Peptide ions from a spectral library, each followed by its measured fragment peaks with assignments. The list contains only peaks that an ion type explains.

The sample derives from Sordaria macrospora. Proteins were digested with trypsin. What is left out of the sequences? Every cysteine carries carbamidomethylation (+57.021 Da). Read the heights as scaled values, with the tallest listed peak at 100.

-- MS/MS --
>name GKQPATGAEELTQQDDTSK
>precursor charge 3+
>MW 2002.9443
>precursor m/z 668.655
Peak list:
169.098;6% = b2-17,
186.124;32% = b2,
230.114;12% = TQ internal,
234.145;7% = y2,
314.183;12% = b3,
330.131;6% = AEE internal,
335.193;13% = y3,
398.206;7% = QPAT internal,
450.218;13% = y4,
565.248;37% = y5,
638.280;9% = y11-18(2+),
675.284;10% = y6-18,
676.269;18% = y6-17,
693.303;54% = y6,
803.350;13% = y7-18,
804.334;33% = y7-17,
821.367;43% = y7,
836.881;10% = y16-18(2+),
840.417;8% = b9,
905.389;10% = y8-17,
922.413;100% = y8,
969.459;43% = b10,
1035.489;23% = y9,
1082.566;8% = b11
Reliability: very strong

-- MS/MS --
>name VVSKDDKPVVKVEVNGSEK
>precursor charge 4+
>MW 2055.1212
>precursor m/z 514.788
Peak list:
169.134;14% = PV-28 internal,
171.149;76% = a2,
197.128;17% = PV internal,
199.144;16% = b2,
201.124;4% = VE-28 internal,
216.135;17% = SK internal,
228.171;6% = VK internal,
229.119;4% = VE internal,
258.145;5% = b7(3+),
276.156;4% = y2,
296.196;7% = PVV internal,
313.150;4% = SKD-18 internal,
331.160;9% = SKD internal,
359.156;4% = KDD internal,
363.187;3% = y3,
420.208;11% = y4,
424.292;4% = KPVV internal,
428.910;19% = y12(3+),
446.189;14% = SKDD internal,
487.249;4% = KDDK internal,
517.223;3% = y5-17,
529.298;13% = b5,
534.251;19% = y5,
544.800;11% = y10(2+),
620.002;14% = y17(3+),
633.321;24% = y6,
644.322;5% = b6,
744.350;6% = y7-18,
762.362;40% = y7,
764.416;4% = y14(2+),
861.430;58% = y8,
869.476;19% = b8,
968.537;5% = b9,
989.525;46% = y9,
1088.593;17% = y10,
1187.666;11% = y11,
1284.726;68% = y12,
1412.813;18% = y13,
1624.844;6% = y15-18,
1642.864;51% = y15,
1770.954;28% = y16,
1839.975;11% = y17-18,
1857.991;100% = y17,
1939.032;9% = y18-18,
1957.059;40% = y18
Reliability: very strong

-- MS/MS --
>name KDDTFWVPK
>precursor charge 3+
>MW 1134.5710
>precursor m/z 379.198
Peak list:
101.108;4% = a1,
120.081;95% = imm(F),
129.102;17% = y1-18,
130.086;5% = y1-17,
147.113;16% = y1,
159.091;37% = imm(W),
169.133;2% = VP-28 internal,
197.128;3% = VP internal,
221.601;2% = b4-18(2+),
226.119;3% = b2-18,
226.155;15% = y2-18,
244.129;12% = b2,
244.165;100% = y2,
256.647;7% = y4-17(2+),
258.160;6% = WV-28 internal,
265.160;1% = y4(2+),
286.155;2% = WV internal,
314.096;2% = DDT-18 internal,
332.109;2% = DDT internal,
334.154;1% = FW internal,
341.145;4% = b3-18,
342.129;1% = b3-17,
343.233;17% = y3,
359.156;9% = b3,
432.206;1% = a4,
442.193;25% = b4-18,
460.204;16% = b4,
529.311;12% = y4,
579.274;3% = a5,
589.260;5% = b5-18,
607.273;6% = b5,
775.337;1% = b6-18,
793.350;2% = b6
Reliability: very strong